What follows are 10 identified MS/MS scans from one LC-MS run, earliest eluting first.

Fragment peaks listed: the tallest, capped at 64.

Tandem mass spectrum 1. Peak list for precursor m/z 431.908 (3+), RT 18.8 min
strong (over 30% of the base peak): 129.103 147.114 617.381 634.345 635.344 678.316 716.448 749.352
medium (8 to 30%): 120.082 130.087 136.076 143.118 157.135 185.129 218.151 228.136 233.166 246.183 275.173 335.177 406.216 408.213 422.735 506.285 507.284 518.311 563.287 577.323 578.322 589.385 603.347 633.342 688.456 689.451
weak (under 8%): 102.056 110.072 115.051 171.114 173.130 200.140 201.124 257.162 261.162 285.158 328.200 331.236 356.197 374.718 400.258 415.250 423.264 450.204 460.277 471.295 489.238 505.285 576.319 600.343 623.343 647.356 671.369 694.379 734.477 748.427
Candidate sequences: {"KVTAAEAYELAK": "90%"}
PTMs: none
Precursor neutral mass: 1292.702 Da
Fragment annotation:
ion	m/z
imm(E)	102.056
y1-H2O	129.103
y1-NH3	130.087
imm(Y)	136.076
y1	147.114
y2-H2O	200.140
y2-NH3	201.124
y2	218.151
y3	331.236
b4	400.258
y4	460.277
b5	471.295
b6	600.343
y5	623.343
prec++	647.356
y6	694.379
Further peaks fit a co-eluting peptide: GGLGAVMGAK, 2+, precursor 430.74. Ions: b2 115.051, b3 228.136, y3 275.173, b4 285.158, b5 356.197, y4 406.216, y5 505.285, y6 576.319, y7 633.342

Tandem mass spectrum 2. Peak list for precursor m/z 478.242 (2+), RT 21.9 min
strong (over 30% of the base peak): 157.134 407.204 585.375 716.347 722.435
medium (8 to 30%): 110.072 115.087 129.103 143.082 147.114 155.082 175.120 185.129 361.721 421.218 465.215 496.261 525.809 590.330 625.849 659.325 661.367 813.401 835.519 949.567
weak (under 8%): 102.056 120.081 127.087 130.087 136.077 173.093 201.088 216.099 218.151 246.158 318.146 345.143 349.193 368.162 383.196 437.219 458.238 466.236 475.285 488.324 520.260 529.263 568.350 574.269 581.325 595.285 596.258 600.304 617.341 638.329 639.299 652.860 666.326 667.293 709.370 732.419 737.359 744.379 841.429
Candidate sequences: {"AAPGYFMAK": "99%"}
PTMs: none
Precursor neutral mass: 954.469 Da
Fragment annotation:
ion	m/z
a2	115.087
imm(F)	120.081
y1-H2O	129.103
y1-NH3	130.087
imm(Y)	136.077
b2	143.082
y1	147.114
y2	218.151
int PGY	318.146
y3	349.193
int GYF	368.162
y7++	407.204
int PGYF	465.215
y4	496.261
int PGYFM	596.258
y5	659.325
int PGYFMA	667.293
y6	716.347
y7	813.401
Further peaks fit a co-eluting peptide: LAAETNLHPSILR, 3+, precursor 478.94. Ions: y1 175.120, b2 185.129, y4 488.324, y5 585.375, b6 600.304, y6 722.435, y7 835.519, y8 949.567

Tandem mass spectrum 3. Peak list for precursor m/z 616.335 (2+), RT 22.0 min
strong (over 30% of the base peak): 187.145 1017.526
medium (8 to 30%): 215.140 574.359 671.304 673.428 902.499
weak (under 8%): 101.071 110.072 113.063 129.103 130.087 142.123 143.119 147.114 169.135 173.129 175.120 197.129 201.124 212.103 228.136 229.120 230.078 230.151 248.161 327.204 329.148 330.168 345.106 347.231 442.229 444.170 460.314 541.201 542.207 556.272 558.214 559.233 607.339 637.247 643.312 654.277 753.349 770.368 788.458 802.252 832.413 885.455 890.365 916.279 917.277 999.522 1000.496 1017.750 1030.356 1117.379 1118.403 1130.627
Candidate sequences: {"TIDNDVNLVTK": "99%"}
PTMs: none
Precursor neutral mass: 1230.655 Da
Fragment annotation:
ion	m/z
y1-H2O	129.103
y1-NH3	130.087
y1	147.114
int VT-CO	173.129
a2	187.145
b2-H2O	197.129
int VT	201.124
b2	215.140
int NL	228.136
int ID	229.120
int DN	230.078
y2-H2O	230.151
y2	248.161
int VNL	327.204
int NDV	329.148
b3	330.168
int DND	345.106
y3	347.231
int DVNL	442.229
y4	460.314
b5-NH3	542.207
y5	574.359
y6	673.428
y7	788.458
y8	902.499
y9-H2O	999.522
y9-NH3	1000.496
y9	1017.526

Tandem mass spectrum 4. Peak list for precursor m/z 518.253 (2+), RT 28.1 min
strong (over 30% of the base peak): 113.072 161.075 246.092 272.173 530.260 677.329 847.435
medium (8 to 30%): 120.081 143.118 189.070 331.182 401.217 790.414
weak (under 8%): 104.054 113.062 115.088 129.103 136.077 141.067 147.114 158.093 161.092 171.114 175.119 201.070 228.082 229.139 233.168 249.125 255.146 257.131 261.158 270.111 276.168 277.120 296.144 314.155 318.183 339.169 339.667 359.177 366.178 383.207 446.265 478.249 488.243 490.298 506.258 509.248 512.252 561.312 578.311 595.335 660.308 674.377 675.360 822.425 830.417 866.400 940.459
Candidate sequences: {"GMGLFEEPR": "99%"}
PTMs: none
Precursor neutral mass: 1034.491 Da
Fragment annotation:
ion	m/z
imm(M)	104.054
imm(F)	120.081
int GL-CO	143.118
y1-NH3	158.093
a2	161.075
int GL	171.114
y1	175.119
b2	189.070
b3-H2O	228.082
b3	246.092
int FE-CO	249.125
y2-NH3	255.146
y2	272.173
int FE	277.120
int GLF	318.183
a4	331.182
y5++	339.169
b4	359.177
y3-H2O	383.207
y3	401.217
prec-H2O++	509.248
y4-H2O	512.252
y4	530.260
y5-NH3	660.308
y5	677.329
y6	790.414
y7-NH3	830.417
y7	847.435

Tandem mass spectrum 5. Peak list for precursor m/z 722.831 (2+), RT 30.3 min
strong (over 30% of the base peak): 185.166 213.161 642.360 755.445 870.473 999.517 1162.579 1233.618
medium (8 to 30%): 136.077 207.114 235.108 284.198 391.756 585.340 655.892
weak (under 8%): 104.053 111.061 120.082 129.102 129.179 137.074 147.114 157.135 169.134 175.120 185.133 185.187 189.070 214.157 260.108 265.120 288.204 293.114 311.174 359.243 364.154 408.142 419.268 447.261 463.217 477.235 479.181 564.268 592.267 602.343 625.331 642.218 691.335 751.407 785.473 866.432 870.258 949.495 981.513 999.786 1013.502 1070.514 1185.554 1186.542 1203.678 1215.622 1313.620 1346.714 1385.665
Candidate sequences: {"MGADGFDNLDYVK": "90%"}
PTMs: none
Precursor neutral mass: 1443.647 Da
Fragment annotation:
ion	m/z
imm(M)	104.053
imm(F)	120.082
y1-H2O	129.102
imm(Y)	136.077
y1	147.114
b2	189.070
b3	260.108
y6	751.407
y7	866.432
y8	1013.502
y9	1070.514
y10	1185.554
y12	1313.620
Further peaks fit a co-eluting peptide: VIAYEDLGPEAIR, 2+, precursor 723.39. Ions: y1 175.120, b2 213.161, b3 284.198, y2 288.204, y3 359.243, b4 447.261, y5 585.340, y6 642.360, b6 691.335, y7 755.445, y8 870.473, y9 999.517, y10 1162.579, y11 1233.618, y12 1346.714

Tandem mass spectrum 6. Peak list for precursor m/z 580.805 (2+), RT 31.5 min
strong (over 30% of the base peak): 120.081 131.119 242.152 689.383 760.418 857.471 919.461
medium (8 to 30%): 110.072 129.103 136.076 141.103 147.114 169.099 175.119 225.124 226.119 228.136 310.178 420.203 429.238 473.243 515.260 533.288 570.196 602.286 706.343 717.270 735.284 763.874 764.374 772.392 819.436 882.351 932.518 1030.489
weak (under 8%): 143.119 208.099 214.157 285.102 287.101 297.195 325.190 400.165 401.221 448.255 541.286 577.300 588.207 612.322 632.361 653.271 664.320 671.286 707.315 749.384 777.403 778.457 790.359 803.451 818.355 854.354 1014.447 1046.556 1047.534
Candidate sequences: {"LQFGIEYYK": "99%"}
PTMs: none
Precursor neutral mass: 1159.595 Da
Fragment annotation:
ion	m/z
imm(F)	120.081
y1-H2O	129.103
imm(Y)	136.076
y1	147.114
a2	214.157
b2-NH3	225.124
b2	242.152
y2	310.178
y3	473.243
y8-H2O++	515.260
y4	602.286
y6	772.392
y7	919.461
y8-NH3	1030.489
Further peaks fit a co-eluting peptide: HM(ox)ESSFFPAGVIMNR, 3+, precursor 580.28. Ions: y1 175.119, b2 285.102, y3 420.203, y4 533.288, y5 632.361, y6 689.383, b6 735.284, y7 760.418, y8 857.471, b7 882.351

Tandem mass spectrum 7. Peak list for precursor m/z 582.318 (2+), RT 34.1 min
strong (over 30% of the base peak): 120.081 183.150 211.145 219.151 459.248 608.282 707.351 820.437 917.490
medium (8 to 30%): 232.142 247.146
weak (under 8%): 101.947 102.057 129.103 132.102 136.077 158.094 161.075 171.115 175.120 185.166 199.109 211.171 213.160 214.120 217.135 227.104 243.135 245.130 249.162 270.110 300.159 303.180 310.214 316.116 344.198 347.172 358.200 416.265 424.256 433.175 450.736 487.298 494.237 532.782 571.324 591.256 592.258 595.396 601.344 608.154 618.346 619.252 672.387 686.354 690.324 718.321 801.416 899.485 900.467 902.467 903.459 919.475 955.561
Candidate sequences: {"VFPIVNFDGR": "99%"}
PTMs: none
Precursor neutral mass: 1162.621 Da
Fragment annotation:
ion	m/z
imm(F)	120.081
y1-NH3	158.094
y1	175.120
int PI-CO	183.150
int IV-CO	185.166
int PI	211.145
int IV	213.160
int VN	214.120
int FP-CO	217.135
a2	219.151
y2	232.142
int FP	245.130
b2	247.146
int PIV	310.214
b3	344.198
y3	347.172
int PIVN	424.256
y8-NH3++	450.736
y8++	459.248
y4	494.237
y9++	532.782
int PIVNF	571.324
y5-NH3	591.256
y5	608.282
int PIVNFD	686.354
y6-NH3	690.324
y6	707.351
y7	820.437
y8-H2O	899.485
y8-NH3	900.467
y8	917.490
Further peaks fit a co-eluting peptide: GMDQAVAAVTEANALAGR, 3+, precursor 582.30. Ions: y3 303.180, y4 416.265, y5 487.298, y6 601.344, y7 672.387

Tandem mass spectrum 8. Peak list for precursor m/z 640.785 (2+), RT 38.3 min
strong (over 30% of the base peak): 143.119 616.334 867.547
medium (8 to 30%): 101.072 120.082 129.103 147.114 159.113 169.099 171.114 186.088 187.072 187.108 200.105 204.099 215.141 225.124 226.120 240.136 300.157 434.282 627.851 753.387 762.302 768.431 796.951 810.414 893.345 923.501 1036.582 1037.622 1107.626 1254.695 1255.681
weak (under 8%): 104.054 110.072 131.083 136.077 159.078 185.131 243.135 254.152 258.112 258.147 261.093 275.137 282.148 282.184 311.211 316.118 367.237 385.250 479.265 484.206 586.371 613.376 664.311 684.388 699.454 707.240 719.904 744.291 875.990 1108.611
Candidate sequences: {"SVDEAMEMLAQG": "90%"}
PTMs: none
Precursor neutral mass: 1279.555 Da
Fragment annotation:
ion	m/z
imm(Q)	101.072
imm(M)	104.054
a2	159.113
b2-H2O	169.099
y2-H2O	186.088
y2-NH3	187.072
b2	187.108
y2	204.099
y3-NH3	258.112
y3	275.137
b5-H2O	484.206
b7-H2O	744.291
b7	762.302
b8	893.345
Further peaks fit a co-eluting peptide: VASAGPALFALLGHPSDAVK, 3+, precursor 641.03. Ions: y1 147.114, b2 171.114, b3 258.147, y6 616.334, y8 810.414, y9 923.501, y10 1036.582, y11 1107.626, y12 1254.695

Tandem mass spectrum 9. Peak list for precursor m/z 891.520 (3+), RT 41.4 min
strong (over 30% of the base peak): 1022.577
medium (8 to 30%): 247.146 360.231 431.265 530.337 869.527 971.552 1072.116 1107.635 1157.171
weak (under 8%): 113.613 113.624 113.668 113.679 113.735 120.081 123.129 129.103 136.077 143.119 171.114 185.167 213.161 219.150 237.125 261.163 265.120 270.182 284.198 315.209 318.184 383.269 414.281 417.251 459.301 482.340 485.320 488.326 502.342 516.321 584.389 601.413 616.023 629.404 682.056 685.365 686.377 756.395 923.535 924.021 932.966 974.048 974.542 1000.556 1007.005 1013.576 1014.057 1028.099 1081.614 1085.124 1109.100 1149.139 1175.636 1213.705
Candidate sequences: {"VFIVAVPTPINANRVPDLGPLVGASR": "90%"}
PTMs: none
Precursor neutral mass: 2671.538 Da
Fragment annotation:
ion	m/z
imm(F)	120.081
int VA-CO	143.119
int VA	171.114
int IV-CO	185.167
int IV	213.161
a2	219.150
b2	247.146
int FI	261.163
int VAV	270.182
int IVA	284.198
b3	360.231
int IVAV	383.269
int FIVA	431.265
b4	459.301
a5	502.342
b5	530.337
a6	601.413
b6	629.404
y9	869.527
y18++	923.535
y19++	974.048
y19++ iso1	974.542
y20-H2O++	1013.576
y20-NH3++	1014.057
y20++	1022.577
y21++	1072.116
y11	1081.614
y22++	1107.635
y23++	1157.171
y24++	1213.705

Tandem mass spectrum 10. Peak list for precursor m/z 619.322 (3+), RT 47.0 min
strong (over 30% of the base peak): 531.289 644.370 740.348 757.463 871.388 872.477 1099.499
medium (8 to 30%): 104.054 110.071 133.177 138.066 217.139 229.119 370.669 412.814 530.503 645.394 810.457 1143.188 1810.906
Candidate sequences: {"VHM(ox)QLDMLDLLENLR": "90%"}
PTMs: oxidation on M3
Precursor neutral mass: 1854.944 Da
Fragment annotation:
ion	m/z
imm(M)	104.054
imm(H)	110.071
int LD	229.119
b6++	370.669
y4	531.289
y5	644.370
b6	740.348
y6	757.463
b7	871.388
y7	872.477
b9	1099.499

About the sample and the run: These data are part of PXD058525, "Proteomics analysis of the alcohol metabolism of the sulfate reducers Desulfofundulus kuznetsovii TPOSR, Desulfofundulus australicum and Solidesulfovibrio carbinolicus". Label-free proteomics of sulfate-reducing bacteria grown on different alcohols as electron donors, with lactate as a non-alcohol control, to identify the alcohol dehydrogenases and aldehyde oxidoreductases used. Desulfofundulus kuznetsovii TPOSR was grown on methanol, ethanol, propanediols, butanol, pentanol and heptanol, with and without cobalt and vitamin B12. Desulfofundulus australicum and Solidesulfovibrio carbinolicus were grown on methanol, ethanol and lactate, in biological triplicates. Sample details: material: cells; genotype: wild type; treatment: electron donor: methanol; dose: 20 mM; medium: sulfate basal medium with cobalt and vitamin B12; time: mid-exponential phase. Protease used: trypsin. Setup: Orbitrap Exploris 480, HCD.